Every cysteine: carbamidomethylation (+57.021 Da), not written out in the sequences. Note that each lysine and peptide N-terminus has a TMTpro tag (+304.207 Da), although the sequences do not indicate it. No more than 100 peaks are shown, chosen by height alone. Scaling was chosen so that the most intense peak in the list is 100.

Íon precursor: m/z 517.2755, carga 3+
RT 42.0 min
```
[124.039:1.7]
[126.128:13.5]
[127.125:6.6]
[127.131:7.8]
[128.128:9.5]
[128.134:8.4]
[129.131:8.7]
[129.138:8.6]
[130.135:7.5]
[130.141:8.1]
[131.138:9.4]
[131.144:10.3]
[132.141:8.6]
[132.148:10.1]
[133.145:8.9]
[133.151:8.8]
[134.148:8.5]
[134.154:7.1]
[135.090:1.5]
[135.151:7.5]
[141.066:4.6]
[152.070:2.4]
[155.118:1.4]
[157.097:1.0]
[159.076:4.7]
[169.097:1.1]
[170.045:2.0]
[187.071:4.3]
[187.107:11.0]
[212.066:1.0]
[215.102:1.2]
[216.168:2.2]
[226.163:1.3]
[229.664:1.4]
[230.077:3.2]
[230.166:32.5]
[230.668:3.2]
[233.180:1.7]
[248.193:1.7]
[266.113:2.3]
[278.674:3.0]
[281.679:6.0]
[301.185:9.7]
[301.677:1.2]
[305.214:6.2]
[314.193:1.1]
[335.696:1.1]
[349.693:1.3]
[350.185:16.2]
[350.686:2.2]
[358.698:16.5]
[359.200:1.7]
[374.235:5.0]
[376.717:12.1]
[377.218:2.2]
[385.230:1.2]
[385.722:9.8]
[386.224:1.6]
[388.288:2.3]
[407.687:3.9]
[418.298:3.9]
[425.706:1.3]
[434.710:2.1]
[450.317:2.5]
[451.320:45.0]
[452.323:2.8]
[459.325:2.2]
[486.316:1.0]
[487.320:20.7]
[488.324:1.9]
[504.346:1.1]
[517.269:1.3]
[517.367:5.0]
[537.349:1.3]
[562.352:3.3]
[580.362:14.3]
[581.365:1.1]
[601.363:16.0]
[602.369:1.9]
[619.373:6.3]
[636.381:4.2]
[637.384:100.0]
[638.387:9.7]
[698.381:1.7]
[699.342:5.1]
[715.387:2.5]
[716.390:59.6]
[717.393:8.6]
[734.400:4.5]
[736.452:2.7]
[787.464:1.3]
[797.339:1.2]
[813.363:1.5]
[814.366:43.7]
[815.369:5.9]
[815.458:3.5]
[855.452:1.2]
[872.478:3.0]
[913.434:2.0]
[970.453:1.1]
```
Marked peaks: 451.320 = y1 +K | 226.163 = y1 2+ | 580.362 = y2 +E | 637.384 = y3 +G | 736.452 = y4 +V | 699.342 = b3 +S(+79.97)LN | 814.366 = b4 +D | 913.434 = b5 +V | 970.453 = b6 +G | 562.352 = y2-H2O | 281.679 = y2-H2O 2+ | 619.373 = y3-H2O | 487.320 = b2-H3PO4 | 601.363 = b3-H3PO4 | 716.390 = b4-H3PO4 | 797.339 = b4-NH3 | 815.458 = b5-H3PO4 | 872.478 = b6-H3PO4 | 157.097 = int VG | 159.076 = int GE-CO | 187.071 = int GE | 187.107 = int DV-CO | 215.102 = int DV | 230.077 = int ND | 305.214 = whole tag | 126.128 = tag reporter | 127.125 = tag reporter | 127.131 = tag reporter | 128.128 = tag reporter | 128.134 = tag reporter | 129.131 = tag reporter | 129.138 = tag reporter | 130.135 = tag reporter | 130.141 = tag reporter | 131.138 = tag reporter | 131.144 = tag reporter | 132.141 = tag reporter | 132.148 = tag reporter | 133.145 = tag reporter | 133.151 = tag reporter | 134.148 = tag reporter | 134.154 = tag reporter | 135.151 = tag reporter | 452.323 = y1 iso1 | 488.324 = b2-H3PO4 iso1 | 581.365 = y2 iso1 | 602.369 = b3-H3PO4 iso1 | 638.387 = y3 iso1 | 717.393 = b4-H3PO4 iso1 | 815.369 = b4 iso1
Likeliest peptide: S(+79.97)LNDVGEK (near certain, 99%)
Calculated mass: 1548.8046 Da; Intensity explained: 74%; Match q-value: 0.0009; Species: Homo sapiens

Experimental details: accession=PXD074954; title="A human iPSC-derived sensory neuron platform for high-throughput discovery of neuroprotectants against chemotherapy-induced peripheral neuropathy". Sampled organism(s): Homo sapiens. Experimental condition: run type: fraction series; extract: Fe-NTA phosphopeptide enrichment; fraction: 2. The protease used was trypsin. Mass spectrometer: Orbitrap Ascend. Fragmentation method: HCD.